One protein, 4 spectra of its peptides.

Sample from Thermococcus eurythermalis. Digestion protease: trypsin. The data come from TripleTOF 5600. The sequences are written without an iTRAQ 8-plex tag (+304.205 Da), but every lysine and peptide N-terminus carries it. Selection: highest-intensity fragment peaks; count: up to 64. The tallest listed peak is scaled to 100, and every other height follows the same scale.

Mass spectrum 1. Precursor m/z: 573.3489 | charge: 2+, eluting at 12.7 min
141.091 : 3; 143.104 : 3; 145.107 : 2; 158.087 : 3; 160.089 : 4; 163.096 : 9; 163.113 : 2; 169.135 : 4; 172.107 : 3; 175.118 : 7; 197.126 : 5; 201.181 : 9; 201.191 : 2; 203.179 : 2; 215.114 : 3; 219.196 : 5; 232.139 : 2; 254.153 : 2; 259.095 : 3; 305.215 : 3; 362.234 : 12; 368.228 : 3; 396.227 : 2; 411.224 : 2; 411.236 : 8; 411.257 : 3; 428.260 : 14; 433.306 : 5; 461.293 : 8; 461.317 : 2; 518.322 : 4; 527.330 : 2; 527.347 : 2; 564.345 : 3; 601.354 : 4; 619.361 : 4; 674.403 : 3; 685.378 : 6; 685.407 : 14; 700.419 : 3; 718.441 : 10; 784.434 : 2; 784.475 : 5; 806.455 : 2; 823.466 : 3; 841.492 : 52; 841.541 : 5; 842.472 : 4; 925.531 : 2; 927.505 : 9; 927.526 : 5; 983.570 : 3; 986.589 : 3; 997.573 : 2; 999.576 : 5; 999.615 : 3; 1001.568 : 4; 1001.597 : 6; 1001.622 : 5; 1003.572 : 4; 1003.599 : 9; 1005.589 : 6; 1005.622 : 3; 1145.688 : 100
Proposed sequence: GVGTVPVGR
Assignment confidence: almost certain
Assignments: 175.12 y1 | 215.11 y2-17 | 232.14 y2 | 305.22 tag ion | 362.23 b1 | 411.24 y4-17 | 428.26 y4 | 433.31 a2 | 518.32 b3 | 527.33 y5 | 564.35 precursor-18^2+ | 601.35 b4-18 | 619.36 b4 | 685.41 y7 | 700.42 b5-18 | 718.44 b5 | 784.48 y8 | 1145.69 precursor

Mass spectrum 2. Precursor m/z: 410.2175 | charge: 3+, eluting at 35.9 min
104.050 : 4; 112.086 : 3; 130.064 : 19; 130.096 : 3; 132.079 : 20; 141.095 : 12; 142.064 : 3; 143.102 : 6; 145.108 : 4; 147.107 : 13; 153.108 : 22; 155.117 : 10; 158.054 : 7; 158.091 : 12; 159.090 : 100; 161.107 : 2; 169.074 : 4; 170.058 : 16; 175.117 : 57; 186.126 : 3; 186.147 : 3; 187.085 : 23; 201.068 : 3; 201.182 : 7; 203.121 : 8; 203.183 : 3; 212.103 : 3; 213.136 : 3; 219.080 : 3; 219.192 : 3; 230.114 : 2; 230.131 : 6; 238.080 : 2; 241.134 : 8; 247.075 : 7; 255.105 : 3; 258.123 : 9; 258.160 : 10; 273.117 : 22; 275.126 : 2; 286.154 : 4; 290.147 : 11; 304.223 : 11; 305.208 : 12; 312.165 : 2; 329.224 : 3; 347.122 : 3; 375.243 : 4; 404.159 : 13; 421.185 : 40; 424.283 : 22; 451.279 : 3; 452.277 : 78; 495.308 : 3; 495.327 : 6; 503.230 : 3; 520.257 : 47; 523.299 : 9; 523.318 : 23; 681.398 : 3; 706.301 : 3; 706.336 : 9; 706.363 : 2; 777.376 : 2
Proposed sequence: FAWVMDR
Assignment confidence: almost certain
Assignments: 104.05 immonium M | 112.09 immonium R-17 | 158.09 y1-17 | 159.09 immonium W | 175.12 y1 | 219.08 internal MD-28 | 230.13 internal AW-28 | 247.08 internal MD | 258.12 internal AW | 258.16 internal WV-28 | 273.12 y2-17 | 286.15 internal WV | 290.15 y2 | 404.16 y3-17 | 421.19 y3 | 424.28 a1 | 452.28 b1 | 495.33 a2 | 503.23 y4-17 | 520.26 y4 | 523.32 b2 | 681.40 a3 | 706.34 y5 | 777.38 y6

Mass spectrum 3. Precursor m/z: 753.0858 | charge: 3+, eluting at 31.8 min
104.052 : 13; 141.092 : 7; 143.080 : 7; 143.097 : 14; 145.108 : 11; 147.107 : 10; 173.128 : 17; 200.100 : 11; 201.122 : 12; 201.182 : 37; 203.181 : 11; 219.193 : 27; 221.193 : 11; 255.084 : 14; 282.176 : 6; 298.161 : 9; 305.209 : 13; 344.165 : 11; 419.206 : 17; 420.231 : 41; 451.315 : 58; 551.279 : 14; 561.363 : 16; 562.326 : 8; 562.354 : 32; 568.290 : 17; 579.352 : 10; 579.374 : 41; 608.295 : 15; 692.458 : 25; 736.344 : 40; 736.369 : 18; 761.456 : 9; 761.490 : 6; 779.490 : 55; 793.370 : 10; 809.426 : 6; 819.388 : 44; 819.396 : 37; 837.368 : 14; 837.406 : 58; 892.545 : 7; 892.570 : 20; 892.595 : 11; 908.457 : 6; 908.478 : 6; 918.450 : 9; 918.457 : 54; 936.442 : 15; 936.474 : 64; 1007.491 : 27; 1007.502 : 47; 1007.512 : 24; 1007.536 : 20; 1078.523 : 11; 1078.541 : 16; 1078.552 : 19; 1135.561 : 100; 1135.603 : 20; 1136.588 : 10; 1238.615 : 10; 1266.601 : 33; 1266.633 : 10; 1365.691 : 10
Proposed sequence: DMGQTVAAGMVISIQK
Assignment confidence: almost certain
Assignments: 104.05 immonium M | 143.08 internal AA | 173.13 internal TV-28 | 201.12 internal TV | 305.21 tag ion | 420.23 b1 | 451.32 y1 | 551.28 b2 | 561.36 y2-18 | 562.35 y2-17 | 579.37 y2 | 608.30 b3 | 692.46 y3 | 736.37 b4 | 761.46 y12^2+ | 761.49 y4-18 | 779.49 y4 | 819.40 b5-18 | 837.41 b5 | 892.57 y5 | 908.48 a6 | 918.46 b6-18 | 936.47 b6 | 1007.51 b7 | 1078.55 b8 | 1135.56 b9 | 1238.62 a10 | 1266.60 b10 | 1365.69 b11

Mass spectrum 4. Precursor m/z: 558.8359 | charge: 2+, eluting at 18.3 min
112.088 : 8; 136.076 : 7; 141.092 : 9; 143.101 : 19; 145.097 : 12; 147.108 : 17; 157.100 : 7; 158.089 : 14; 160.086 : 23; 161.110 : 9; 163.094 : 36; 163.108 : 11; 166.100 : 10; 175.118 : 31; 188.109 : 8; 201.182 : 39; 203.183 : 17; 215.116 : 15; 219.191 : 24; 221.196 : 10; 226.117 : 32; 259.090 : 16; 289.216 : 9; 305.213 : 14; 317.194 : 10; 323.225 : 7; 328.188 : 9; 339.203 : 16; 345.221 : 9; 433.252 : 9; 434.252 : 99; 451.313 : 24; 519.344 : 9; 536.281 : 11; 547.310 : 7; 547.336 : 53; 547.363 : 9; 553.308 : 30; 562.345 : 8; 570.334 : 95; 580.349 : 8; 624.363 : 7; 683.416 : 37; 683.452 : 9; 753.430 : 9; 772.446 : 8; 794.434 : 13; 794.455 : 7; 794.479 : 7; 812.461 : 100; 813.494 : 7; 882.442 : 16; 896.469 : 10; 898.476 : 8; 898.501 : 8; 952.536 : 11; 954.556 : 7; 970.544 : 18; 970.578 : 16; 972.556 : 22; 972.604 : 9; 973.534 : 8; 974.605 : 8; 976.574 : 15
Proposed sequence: EIPQLGR
Assignment confidence: highly likely
Assignments: 112.09 immonium R-17 | 158.09 y1-17 | 175.12 y1 | 215.12 y2-17 | 305.21 tag ion | 339.20 internal IPQ | 345.22 y3 | 434.25 b1 | 519.34 a2 | 547.34 b2 | 553.31 y5-17 | 570.33 y5 | 683.42 y6 | 772.45 b4

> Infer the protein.
Elongation factor 1-alpha (tuf, A0A097QW59).

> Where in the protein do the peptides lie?
FAWVMDR (54-60), GVGTVPVGR (233-241), EIPQLGR (400-406), DMGQTVAAGMVISIQK (411-426).

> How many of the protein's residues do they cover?
Coverage = 39/428 residues = 9%.